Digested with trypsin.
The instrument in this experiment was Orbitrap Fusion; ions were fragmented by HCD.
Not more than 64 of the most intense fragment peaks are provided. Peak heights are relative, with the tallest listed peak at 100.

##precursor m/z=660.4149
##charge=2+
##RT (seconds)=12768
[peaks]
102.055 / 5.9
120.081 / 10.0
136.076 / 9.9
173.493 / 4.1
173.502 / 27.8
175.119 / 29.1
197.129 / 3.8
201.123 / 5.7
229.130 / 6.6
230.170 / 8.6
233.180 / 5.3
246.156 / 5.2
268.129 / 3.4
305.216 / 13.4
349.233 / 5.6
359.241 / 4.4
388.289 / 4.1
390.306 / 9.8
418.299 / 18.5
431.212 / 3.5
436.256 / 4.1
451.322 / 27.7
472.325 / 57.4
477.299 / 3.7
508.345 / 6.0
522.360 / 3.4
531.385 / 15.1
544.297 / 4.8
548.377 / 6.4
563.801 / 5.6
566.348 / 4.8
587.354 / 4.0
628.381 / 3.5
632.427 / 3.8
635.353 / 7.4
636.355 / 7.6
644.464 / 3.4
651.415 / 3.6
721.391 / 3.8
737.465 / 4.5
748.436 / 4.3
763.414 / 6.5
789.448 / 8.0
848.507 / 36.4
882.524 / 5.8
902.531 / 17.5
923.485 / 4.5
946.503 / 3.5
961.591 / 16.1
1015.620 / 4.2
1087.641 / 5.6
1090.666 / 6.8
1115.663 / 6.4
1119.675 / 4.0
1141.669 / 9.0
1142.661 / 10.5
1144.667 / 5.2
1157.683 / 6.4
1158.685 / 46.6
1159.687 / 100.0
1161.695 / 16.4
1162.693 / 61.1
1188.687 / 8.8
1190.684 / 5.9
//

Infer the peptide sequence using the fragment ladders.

Precursor neutral mass is 1318.815 Da (m/z 660.4149, charge state 2+).

Reading the y ions from the C-terminus, with water plus a proton (19.018) as the start:
y1 175.119: +156.101 = R
y2 246.156: +71.037 = A
y3 359.241: +113.085 = L/I
y4 472.325: +113.084 = L/I
y5 587.354: +115.029 = D
y7 789.448: +202.094 = a gap (could be A + M, or T + T, in either order)
y8 902.531: +113.083 = L/I
Gap between the last y ion and the whole peptide (MH+): 417.29 = L/I with the terminal +304.21

Take a proton (1.007) as the start and read the b series from the N-terminus:
b1 418.299: +417.292 = L/I with the terminal +304.21
b2 531.385: +113.086 = L/I
b3 632.427: +101.042 = T
b5 848.507: +216.080 = a gap (could be D + T, or E + S, in either order)
b6 961.591: +113.084 = L/I
Last b -> MH+ - H2O (whole peptide): 340.22 = a gap that this step does not resolve

From b 632.427, y 587.354 and the neutral mass: 101.05 = T

The peptide that matches is (tmtpro)-LITTDLLAR, with a calculated mass of 1318.814 Da. The steps do not tell L from I, so the letters chosen there are not shown by the ladders.

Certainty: 0.99
Interpreted peaks:
175.119 y1
229.130 y2-NH3
246.156 y2
305.216 intact tag
359.241 y3
390.306 a1
418.299 b1
431.212 ITTD internal
472.325 y4
531.385 b2
587.354 y5
632.427 b3
651.415 p-H2O^2
789.448 y7
848.507 b5
902.531 y8
961.591 b6